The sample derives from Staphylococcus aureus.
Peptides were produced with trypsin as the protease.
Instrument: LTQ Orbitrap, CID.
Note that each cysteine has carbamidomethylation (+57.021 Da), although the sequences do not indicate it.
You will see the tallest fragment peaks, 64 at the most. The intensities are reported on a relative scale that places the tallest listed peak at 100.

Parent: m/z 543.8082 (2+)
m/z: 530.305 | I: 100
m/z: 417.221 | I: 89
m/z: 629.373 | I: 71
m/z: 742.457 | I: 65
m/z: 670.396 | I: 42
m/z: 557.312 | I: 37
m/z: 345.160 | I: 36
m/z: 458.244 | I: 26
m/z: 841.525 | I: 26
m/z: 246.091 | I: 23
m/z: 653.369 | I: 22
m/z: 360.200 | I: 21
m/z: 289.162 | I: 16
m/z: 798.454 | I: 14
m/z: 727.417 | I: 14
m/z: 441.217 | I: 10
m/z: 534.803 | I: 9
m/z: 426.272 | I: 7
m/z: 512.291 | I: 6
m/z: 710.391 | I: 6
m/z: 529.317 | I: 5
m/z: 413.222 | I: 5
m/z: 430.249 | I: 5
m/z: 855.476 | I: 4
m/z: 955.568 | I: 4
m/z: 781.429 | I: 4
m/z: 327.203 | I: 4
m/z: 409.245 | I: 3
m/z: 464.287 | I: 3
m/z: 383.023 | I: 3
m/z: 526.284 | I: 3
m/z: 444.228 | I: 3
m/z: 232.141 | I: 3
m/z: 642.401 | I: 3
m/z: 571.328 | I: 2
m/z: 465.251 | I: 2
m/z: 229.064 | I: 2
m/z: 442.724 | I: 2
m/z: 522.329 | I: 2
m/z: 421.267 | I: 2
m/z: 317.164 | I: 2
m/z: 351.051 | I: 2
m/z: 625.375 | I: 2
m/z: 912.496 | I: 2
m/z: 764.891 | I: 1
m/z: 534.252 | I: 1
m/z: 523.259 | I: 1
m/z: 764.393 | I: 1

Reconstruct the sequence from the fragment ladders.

Precursor m/z 543.8082 at 2+ works out to 1085.602 Da neutral mass.

y ladder, read from the C-terminal end, beginning with water plus a proton (19.018):
y2 232.141: +213.123 = tentatively G + R, or N + V, order unknown
y3 289.162: +57.021 = G
y4 360.200: +71.038 = A
y5 417.221: +57.021 = G
y6 530.305: +113.084 = L/I
y7 629.373: +99.068 = V
y8 742.457: +113.084 = L/I
y9 841.525: +99.068 = V
y10 955.568: +114.043 = N
Going from the last y ion to the whole peptide (MH+): 131.04 = M

Start at 1.007 (a proton) and follow the b series from the N-terminus:
b2 246.091: +245.084 = tentatively M + N, order unknown
b3 345.160: +99.069 = V
b4 458.244: +113.084 = L/I
b5 557.312: +99.068 = V
b6 670.396: +113.084 = L/I
b7 727.417: +57.021 = G
b8 798.454: +71.037 = A
b9 855.476: +57.022 = G
b10 912.496: +57.020 = G
The whole peptide (MH+ - H2O) lies 156.10 above the last b ion, matching R

Assigned peptide MNVLVIGAGGR, theoretical mass 1085.602 Da. Telling L from I takes more than these masses.

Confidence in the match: near certain
What each peak is:
ion	m/z
b2-NH3+	229.064
y2+	232.141
b2+	246.091
y3+	289.162
a3+	317.164
internal NVL	327.203
b3+	345.160
y4+	360.200
y5+	417.221
y9++	421.267
internal NVLV	426.272
a4+	430.249
b4-NH3+	441.217
b4+	458.244
a5+	529.317
y6+	530.305
p-H2O++	534.803
b5+	557.312
y7+	629.373
a6+	642.401
b6-NH3+	653.369
b6+	670.396
b7-NH3+	710.391
b7+	727.417
y8+	742.457
b8-NH3+	781.429
b8+	798.454
y9+	841.525
b9+	855.476
b10+	912.496
y10+	955.568